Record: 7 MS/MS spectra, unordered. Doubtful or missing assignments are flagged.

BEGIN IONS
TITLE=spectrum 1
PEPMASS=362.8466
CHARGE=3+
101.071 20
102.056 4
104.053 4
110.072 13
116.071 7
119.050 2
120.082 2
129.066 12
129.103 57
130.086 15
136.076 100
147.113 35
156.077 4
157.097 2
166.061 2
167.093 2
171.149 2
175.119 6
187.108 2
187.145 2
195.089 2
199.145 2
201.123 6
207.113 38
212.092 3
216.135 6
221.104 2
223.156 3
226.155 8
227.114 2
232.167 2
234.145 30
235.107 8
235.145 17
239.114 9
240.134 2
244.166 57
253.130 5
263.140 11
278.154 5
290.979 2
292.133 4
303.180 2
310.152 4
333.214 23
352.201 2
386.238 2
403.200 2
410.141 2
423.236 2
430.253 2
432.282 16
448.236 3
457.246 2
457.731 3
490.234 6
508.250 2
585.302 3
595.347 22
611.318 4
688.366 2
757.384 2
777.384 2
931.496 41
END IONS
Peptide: ATHINEE(me)MK (doubtful, 35%)
What each peak is:
147.113 → y1
278.154 → y2
777.384 → y6
508.250 → y8^2
310.152 → b3
423.236 → b4
129.103 → y1-H2O
130.086 → y1-NH3
403.200 → y3-H2O
102.056 → E immonium
104.053 → M immonium
110.072 → H immonium

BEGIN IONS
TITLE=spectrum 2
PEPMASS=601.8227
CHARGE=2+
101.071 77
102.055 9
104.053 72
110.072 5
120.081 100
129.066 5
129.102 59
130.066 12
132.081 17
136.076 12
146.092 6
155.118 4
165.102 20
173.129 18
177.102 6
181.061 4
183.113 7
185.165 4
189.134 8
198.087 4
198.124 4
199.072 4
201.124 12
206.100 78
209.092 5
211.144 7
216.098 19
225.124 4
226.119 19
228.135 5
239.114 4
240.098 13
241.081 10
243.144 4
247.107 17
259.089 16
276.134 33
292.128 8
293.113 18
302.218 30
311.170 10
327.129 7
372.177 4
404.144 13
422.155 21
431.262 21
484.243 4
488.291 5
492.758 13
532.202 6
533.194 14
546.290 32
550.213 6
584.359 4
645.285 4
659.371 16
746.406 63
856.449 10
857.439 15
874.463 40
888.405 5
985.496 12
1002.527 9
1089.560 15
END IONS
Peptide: LSQQSIDELR(me) (fairly confident, 85%)
What each peak is:
189.134 → y1
302.218 → y2
431.262 → y3
546.290 → y4
659.371 → y5
746.406 → y6
874.463 → y7
1002.527 → y8
1089.560 → y9
201.124 → b2
856.449 → y7-H2O
857.439 → y7-NH3
985.496 → y8-NH3
492.758 → y8-H2O^2
183.113 → b2-H2O
311.170 → b3-H2O
173.129 → a2
101.071 → Q immonium
102.055 → E immonium

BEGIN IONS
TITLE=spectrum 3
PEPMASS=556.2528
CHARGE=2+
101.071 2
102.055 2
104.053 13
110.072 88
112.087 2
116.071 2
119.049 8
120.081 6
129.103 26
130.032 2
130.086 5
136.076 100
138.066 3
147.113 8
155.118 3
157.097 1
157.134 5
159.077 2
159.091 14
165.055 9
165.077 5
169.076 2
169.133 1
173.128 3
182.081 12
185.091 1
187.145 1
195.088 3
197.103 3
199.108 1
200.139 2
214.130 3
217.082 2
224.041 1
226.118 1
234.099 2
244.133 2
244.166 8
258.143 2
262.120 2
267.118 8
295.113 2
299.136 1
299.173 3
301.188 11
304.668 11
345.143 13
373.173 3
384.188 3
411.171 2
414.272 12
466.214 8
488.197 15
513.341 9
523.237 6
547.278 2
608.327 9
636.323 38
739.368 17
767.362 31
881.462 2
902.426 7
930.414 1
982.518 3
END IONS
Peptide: GRHDGLMYY (confident, 98%)
What each peak is:
182.081 → y1
345.143 → y2
214.130 → b2
466.214 → b4
523.237 → b5
262.120 → b5^2
636.323 → b6
767.362 → b7
384.188 → b7^2
930.414 → b8
197.103 → b2-NH3
608.327 → a6
739.368 → a7
902.426 → a8
267.118 → internal MY-CO
295.113 → internal MY
104.053 → M immonium
110.072 → H immonium
112.087 → R-NH3 immonium
136.076 → Y immonium

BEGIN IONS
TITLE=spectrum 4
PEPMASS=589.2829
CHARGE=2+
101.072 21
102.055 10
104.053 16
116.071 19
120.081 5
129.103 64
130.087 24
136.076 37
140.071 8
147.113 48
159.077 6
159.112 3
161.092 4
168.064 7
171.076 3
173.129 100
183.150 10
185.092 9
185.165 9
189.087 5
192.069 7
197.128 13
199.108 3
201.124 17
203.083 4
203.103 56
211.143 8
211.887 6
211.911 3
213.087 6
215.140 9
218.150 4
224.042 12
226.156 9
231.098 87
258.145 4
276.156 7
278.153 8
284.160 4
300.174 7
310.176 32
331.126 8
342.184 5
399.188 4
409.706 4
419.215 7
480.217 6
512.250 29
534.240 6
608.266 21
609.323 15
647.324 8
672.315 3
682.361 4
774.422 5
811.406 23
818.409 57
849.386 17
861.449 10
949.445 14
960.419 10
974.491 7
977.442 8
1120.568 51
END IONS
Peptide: SIQSDLDE(me)EK (fairly confident, 90%)
What each peak is:
147.113 → y1
276.156 → y2
419.215 → y3
534.240 → y4
647.324 → y5
849.386 → y7
977.442 → y8
201.124 → b2
129.103 → y1-H2O
130.087 → y1-NH3
258.145 → y2-H2O
960.419 → y8-NH3
480.217 → y8-H2O^2
399.188 → b4-NH3
173.129 → a2
331.126 → internal QSD
101.072 → Q immonium
102.055 → E immonium

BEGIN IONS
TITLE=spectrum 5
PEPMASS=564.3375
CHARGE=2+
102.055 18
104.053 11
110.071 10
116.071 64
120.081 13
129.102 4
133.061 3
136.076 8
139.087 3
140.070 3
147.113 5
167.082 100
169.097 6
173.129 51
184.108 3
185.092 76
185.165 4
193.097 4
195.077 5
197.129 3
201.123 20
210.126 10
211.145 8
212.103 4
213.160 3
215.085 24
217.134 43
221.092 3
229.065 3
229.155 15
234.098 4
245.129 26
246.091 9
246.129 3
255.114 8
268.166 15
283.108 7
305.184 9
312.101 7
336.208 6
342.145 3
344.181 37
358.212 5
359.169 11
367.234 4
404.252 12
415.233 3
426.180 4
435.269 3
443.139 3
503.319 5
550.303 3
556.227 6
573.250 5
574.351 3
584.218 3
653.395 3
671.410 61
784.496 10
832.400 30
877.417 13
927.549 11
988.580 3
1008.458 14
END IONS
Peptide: KGATITVIDPI (tentative, 55%)
What each peak is:
229.155 → y2
344.181 → y3
358.212 → b4
671.410 → b7
336.208 → b7^2
784.496 → b8
211.145 → y2-H2O
169.097 → b2-NH3
653.395 → b7-H2O

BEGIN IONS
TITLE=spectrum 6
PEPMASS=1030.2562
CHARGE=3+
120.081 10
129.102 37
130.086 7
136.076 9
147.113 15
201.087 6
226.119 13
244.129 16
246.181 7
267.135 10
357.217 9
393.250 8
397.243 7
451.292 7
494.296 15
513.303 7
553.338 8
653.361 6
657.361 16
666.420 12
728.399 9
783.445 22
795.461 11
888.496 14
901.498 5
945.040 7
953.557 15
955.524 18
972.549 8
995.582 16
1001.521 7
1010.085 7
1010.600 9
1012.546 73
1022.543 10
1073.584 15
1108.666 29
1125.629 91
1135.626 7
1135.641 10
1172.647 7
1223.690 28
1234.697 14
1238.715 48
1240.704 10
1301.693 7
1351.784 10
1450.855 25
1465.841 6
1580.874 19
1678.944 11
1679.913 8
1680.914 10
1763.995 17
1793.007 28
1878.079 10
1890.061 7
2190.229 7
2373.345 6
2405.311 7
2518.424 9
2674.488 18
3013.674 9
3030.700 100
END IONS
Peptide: STLLSVLARLMKPQSGK(me)IFLYDQPLQK (doubtful, 20%); alternatively STLLSVLAR(me)LMKPQSGKIFLYDQPLQK (doubtful, 5%); alternatively STLLSVLARLMKPQSGKIFLYD(me)QPLQK (doubtful, 5%)
The peaks do not settle the modification site.
What each peak is (best match):
147.113 → y1
728.399 → y6
1678.944 → y14
888.496 → y15^2
1450.855 → y25^2
1238.715 → b22^2
129.102 → y1-H2O
130.086 → y1-NH3
120.081 → F immonium
136.076 → Y immonium

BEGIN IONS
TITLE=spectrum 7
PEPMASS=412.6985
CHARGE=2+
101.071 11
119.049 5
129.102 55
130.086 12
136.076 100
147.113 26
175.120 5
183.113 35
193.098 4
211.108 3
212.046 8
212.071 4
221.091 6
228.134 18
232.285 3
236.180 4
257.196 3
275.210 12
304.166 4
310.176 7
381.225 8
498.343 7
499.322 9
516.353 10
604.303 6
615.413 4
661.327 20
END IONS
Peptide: unassigned

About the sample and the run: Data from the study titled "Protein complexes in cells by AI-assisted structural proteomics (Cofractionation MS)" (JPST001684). The analysed material came from Bacillus subtilis subsp. subtilis str. 168. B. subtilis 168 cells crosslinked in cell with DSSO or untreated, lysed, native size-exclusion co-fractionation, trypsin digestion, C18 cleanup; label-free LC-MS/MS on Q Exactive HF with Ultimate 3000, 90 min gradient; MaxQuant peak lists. Digested with trypsin.